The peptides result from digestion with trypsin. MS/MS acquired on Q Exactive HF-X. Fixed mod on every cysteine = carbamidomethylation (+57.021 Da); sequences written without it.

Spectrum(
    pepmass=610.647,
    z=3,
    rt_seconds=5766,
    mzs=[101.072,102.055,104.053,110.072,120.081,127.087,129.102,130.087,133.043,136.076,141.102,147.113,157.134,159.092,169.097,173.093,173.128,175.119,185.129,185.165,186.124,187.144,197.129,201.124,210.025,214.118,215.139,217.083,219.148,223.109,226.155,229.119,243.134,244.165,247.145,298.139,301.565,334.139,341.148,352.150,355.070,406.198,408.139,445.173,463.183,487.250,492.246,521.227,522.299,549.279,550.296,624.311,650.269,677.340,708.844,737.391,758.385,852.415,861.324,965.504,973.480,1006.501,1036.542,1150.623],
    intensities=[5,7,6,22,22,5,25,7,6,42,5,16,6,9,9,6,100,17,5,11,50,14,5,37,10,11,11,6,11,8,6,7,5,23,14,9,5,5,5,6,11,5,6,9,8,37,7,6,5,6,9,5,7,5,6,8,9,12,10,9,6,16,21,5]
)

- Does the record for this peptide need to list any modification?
  No.

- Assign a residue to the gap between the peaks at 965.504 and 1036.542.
  The step is 71.038; alanine (A) has residue mass 71.037 and matches it.

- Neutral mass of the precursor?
  1828.919 Da [(m/z − 1.00728) × 3].

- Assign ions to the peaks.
  y1	147.113
y4	487.250
y5	624.311
y6	737.391
y7	852.415
y8	965.504
y9	1036.542
b2	201.124
y1-H2O	129.102
y1-NH3	130.087
a2	173.128
internal SYT-H2O	334.139
internal PNE	341.148
internal SYT	352.150
imm. E	102.055
imm. H	110.072
imm. Y	136.076

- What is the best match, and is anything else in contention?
  SIESYTIALDLHPNEK
Reliability: almost certain

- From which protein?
  Outer dynein arm-docking complex subunit 4 (DPMN_074632, A0A9D3YFQ9, Dreissena polymorpha), residues 33 to 48.

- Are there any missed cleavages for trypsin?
  No missed sites.